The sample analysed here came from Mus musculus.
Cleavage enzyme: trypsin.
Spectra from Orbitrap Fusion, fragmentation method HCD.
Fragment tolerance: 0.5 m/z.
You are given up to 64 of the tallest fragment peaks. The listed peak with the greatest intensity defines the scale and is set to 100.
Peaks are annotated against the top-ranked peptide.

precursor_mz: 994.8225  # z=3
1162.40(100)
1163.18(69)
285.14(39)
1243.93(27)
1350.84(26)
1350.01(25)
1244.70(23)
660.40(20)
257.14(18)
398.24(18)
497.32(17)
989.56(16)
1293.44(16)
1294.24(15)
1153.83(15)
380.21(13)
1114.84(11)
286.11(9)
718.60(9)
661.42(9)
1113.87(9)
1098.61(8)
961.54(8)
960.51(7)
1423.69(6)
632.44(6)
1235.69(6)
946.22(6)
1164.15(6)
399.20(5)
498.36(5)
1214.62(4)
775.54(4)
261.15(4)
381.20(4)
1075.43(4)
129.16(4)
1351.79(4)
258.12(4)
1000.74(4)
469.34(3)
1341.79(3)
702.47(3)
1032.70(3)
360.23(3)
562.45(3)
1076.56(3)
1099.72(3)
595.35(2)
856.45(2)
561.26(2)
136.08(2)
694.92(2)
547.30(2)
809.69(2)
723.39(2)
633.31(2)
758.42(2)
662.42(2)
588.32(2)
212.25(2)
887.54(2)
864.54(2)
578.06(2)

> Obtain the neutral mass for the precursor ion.
Multiplying (m/z − 1.00728) by 3 gives a neutral mass of 2981.446 Da.

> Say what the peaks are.
y3 +GGK 261.15
y6 +GNR 588.32
y7 +N 702.47
y9 +EE 960.51
y10 +D 1075.43
y18++ 1000.74
y20++ +PE 1113.87
y21++ +P 1162.40
y22++ +Y 1243.93
y23++ +V 1293.44
y24++ +I 1350.01
b2 +HF 285.14
b3 +I 398.24
b4 +V 497.32
b5 +Y 660.40
y1-H2O 129.16
b3-H2O 380.21
a2 257.14
a4 469.34
immonium Y 136.08
b3-H2O isotope 381.20
b3 isotope 399.20
b4 isotope 498.36
b5 isotope 661.42

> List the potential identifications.
1) HFIVYPPESAIQFSYKDEENGNRGGK [0.99]